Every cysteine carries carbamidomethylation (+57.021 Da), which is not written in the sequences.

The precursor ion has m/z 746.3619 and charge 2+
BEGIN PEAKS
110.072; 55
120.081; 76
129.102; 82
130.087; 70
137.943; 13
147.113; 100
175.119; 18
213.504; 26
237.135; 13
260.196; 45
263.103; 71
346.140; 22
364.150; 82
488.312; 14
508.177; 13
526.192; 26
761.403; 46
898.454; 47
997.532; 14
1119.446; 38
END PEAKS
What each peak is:
* 147.113 = y1 +K
* 260.196 = y2 +L
* 488.312 = y4 +DI
* 761.403 = y7 +SAD
* 898.454 = y8 +H
* 997.532 = y9 +V
* 263.103 = b2 +FD
* 364.150 = b3 +T
* 1119.446 = b10
* 129.102 = y1-H2O
* 130.087 = y1-NH3
* 346.140 = b3-H2O
* 237.135 = internal VH
* 110.072 = imm. H
* 120.081 = imm. F
Best match: FDTMVHSADDILK
ID confidence: confident, 99%
PTMs: none
Chemical formula: C65H102N16O22S
Mass error: +1.2 ppm
Matched intensity: 89%
Backbone bonds with an ion: 9 of 12
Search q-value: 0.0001
Observed mass: 1490.709 Da
Residues the ladder does not order: F1-D2, S7-D9

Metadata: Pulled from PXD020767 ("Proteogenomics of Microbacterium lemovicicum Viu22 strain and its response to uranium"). The sample was obtained from Microbacterium sp. LEw-1055. Conditions of this sample: strain: Viu22. The protease used was trypsin. MS/MS acquired on Q Exactive HF.